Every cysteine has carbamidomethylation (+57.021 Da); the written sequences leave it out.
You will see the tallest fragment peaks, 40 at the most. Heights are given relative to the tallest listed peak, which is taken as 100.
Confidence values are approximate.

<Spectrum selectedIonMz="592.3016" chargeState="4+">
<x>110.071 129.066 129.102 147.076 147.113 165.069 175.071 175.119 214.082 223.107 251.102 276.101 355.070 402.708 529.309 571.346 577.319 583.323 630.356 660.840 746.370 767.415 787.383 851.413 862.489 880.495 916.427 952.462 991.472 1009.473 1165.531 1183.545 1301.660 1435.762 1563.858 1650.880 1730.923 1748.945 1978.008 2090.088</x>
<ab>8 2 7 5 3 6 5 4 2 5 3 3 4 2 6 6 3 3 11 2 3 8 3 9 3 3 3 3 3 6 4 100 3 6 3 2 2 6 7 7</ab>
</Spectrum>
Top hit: M(ox)QLDN(deam)PSKVQQAELHTGSLPR
Conf.: uncertain, 60%
Could also be: M(ox)QLDNPSKVQQAELHTGSLPR isolated at M+1, outside chance, 25%; none of these, outside chance, 15%
Deamidation and a 13C precursor both add about 1 Da.
Source protein: Acetyl-CoA carboxylase 1 (ACACA, Q13085)
Position in protein: 818-838
Taxon: Homo sapiens
Peak annotations under the best match:
- imm H, 110.071
- y1, 175.119
- b2, 276.101
- y5, 529.309
- y16 3+, 583.323
- y6, 630.356
- y7, 767.415
- y8-H2O, 862.489
- y8, 880.495
- b18 2+, 991.472
- y13, 1435.762
- y14, 1563.858
- y15, 1650.880
- y16-NH3, 1730.923
- y18, 1978.008

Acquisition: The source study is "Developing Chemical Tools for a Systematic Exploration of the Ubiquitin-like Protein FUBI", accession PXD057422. The sample is from Homo sapiens. Experimental condition: strain: HEK293T; material: cell lysate pulldown; extract: neutravidin affinity pulldown. Digested with trypsin. Instrument = Orbitrap Exploris 480. Peaks come from MaxQuant's processed lists, in which most multiply charged fragments are given as 1+.